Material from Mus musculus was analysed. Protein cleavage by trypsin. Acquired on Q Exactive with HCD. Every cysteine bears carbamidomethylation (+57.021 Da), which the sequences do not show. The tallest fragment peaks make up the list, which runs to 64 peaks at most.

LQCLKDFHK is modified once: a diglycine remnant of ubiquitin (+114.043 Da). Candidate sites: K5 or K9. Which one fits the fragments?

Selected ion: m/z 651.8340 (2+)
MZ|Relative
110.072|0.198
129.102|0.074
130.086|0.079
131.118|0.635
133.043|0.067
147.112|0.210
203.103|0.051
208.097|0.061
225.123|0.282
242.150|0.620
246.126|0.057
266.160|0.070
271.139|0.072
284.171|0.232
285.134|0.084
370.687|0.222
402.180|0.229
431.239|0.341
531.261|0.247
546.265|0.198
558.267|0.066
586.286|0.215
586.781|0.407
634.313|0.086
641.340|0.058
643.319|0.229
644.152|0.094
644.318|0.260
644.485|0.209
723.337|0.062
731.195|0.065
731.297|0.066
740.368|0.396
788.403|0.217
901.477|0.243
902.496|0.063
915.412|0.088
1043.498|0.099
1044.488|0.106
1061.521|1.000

What is seen for y1 at 147.112, y2 at 284.171 and y3 at 431.239 fits K5 and does not fit K9. Assigned site K5: LQCLK[+114.0429]DFHK.

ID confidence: 99%
Assignments:
y1 147.112
y2 284.171
y3 431.239
y4 546.265
y5 788.403
y7 1061.521
y7^2+ 531.261
b2 242.150
b3 402.180
y1-18 129.102
y1-17 130.086
y2-18 266.160
y7-18 1043.498
y7-17 1044.488
y8-18^2+ 586.286
y8-17^2+ 586.781
b2-17 225.123
b5-17 740.368
b5-17^2+ 370.687
prec-17^2+ 643.319
internal-FH 285.134
internal-QCLK[+114.0429] 644.318
immonium H 110.072
immonium C(cam) 133.043